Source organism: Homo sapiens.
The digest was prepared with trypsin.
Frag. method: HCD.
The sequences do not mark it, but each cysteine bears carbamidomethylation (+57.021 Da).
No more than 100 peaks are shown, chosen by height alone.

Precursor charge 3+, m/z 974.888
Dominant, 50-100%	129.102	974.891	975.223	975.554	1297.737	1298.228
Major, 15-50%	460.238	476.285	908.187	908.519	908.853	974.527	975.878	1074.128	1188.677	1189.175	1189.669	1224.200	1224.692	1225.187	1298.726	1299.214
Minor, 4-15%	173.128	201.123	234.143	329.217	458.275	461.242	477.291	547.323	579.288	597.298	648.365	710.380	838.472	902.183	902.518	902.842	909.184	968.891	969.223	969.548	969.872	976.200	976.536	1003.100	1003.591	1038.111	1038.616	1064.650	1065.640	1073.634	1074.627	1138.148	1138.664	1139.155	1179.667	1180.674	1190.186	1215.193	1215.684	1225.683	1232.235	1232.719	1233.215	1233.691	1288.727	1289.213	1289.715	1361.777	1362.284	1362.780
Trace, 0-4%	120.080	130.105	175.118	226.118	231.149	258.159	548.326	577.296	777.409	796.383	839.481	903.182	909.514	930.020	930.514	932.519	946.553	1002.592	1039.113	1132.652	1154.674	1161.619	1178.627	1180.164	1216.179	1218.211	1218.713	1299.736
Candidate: SLKFATEAAITILRIDDLIKLHPESK, 99%
Mods: none
Molecular formula: C133H224N34O39
Calculated monoisotopic mass: 2921.6590 Da
Intensity explained: 84%
Bond coverage: 15 of 25
Taxon: Homo sapiens
Order taken from the database: S1-L2, I10-D16, P23-E24, S25-K26
Peaks accounted for:
234.143,y2
460.238,y4
597.298,y5
710.380,y6
838.472,y7
1064.650,y9
1179.667,y10
1002.592,y17++
1038.111,y18++
1073.634,y19++
1138.148,y20++
1188.677,y21++
1224.200,y22++
1297.737,y23++
1361.777,y24++
908.187,y24+++
201.123,b2
329.217,b3
476.285,b4
547.323,b5
648.365,b6
777.409,b7
930.020,b17++
1232.235,b22++
129.102,y1-H2O
579.288,y5-H2O
1215.193,y22-H2O++
1288.727,y23-H2O++
1289.213,y23-NH3++
458.275,b4-H2O
1154.674,b21-H2O++
173.128,a2
968.891,precursor-H2O+++
969.223,precursor-NH3+++
974.891,precursor+++
120.080,imm. F
130.105,y1-H2O 13C
461.242,y4 13C
477.291,b4 13C
548.326,b5 13C
839.481,y7 13C
908.519,y24+++ 13C
908.853,y24+++ 13C2
909.184,y24+++ 13C3
930.514,b17++ 13C
975.223,precursor+++ 13C
975.554,precursor+++ 13C2
1003.100,y17++ 13C
1038.616,y18++ 13C
1039.113,y18++ 13C2
1074.128,y19++ 13C
1074.627,y19++ 13C2
1180.674,y10 13C
1189.175,y21++ 13C
1189.669,y21++ 13C2
1215.684,y22-H2O++ 13C
1216.179,y22-H2O++ 13C2
1224.692,y22++ 13C
1225.187,y22++ 13C2
1225.683,y22++ 13C3
1289.715,y23-NH3++ 13C
1298.228,y23++ 13C
1298.726,y23++ 13C2
1362.284,y24++ 13C
1362.780,y24++ 13C2